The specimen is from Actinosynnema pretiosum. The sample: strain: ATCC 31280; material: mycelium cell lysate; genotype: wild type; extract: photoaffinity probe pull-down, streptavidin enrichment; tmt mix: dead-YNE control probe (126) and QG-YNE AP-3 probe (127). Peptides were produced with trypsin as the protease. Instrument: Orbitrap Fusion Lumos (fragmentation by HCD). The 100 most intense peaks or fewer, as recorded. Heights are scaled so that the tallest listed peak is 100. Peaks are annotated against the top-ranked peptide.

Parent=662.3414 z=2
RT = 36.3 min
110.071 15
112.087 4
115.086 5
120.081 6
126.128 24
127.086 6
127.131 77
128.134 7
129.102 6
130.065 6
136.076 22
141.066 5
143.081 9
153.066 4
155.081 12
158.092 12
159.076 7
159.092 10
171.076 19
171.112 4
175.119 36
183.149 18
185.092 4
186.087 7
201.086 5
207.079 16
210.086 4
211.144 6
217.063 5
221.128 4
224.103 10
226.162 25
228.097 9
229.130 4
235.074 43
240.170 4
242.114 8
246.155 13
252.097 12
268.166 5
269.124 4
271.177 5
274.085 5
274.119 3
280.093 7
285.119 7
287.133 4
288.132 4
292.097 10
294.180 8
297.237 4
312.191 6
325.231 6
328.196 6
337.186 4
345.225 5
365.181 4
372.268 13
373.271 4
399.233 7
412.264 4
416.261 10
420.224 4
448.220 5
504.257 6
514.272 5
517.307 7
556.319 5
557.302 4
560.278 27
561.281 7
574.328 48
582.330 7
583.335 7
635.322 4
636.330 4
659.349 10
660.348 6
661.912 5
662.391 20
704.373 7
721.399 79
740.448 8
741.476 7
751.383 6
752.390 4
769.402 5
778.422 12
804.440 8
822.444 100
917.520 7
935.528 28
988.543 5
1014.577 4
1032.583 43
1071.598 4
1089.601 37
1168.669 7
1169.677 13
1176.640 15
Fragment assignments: 175.119 is y1, 345.225 is y3, 416.261 is y4, 517.307 is y5, 574.328 is y6, 721.399 is y7, 822.444 is y8, 935.528 is y9, 1032.583 is y10, 1089.601 is y11, 1176.640 is y12, 235.074 is b2, 292.097 is b3, 158.092 is y1-NH3, 271.177 is y2-NH3, 328.196 is y3-NH3, 399.233 is y4-NH3, 556.319 is y6-H2O, 557.302 is y6-NH3, 704.373 is y7-NH3, 804.440 is y8-H2O, 917.520 is y9-H2O, 1014.577 is y10-H2O, 1071.598 is y11-H2O, 171.076 is b2-CH4SO, 217.063 is b2-H2O, 228.097 is b3-CH4SO, 274.085 is b3-H2O, 207.079 is a2, 127.086 is internal GP-CO, 141.066 is internal GT-H2O, 155.081 is internal GP, 159.076 is internal GT, 171.112 is internal GL, 183.149 is internal PL-CO, 211.144 is internal PL, 224.103 is internal SGP-H2O, 242.114 is internal SGP, 268.166 is internal GPL, 287.133 is internal GTAG, 294.180 is internal PLT-H2O, 312.191 is internal PLT, 112.087 is immonium R-NH3, 120.081 is immonium F
Interpretation: M[Oxidation]SGPLTFGTAGLR [almost certain]
Modifications: oxidation on M1
Elemental formula: C57H94N16O18S
Precursor error: +2.2 ppm
Bonds covered: 11 of 12
Neutral mass: 1322.668 Da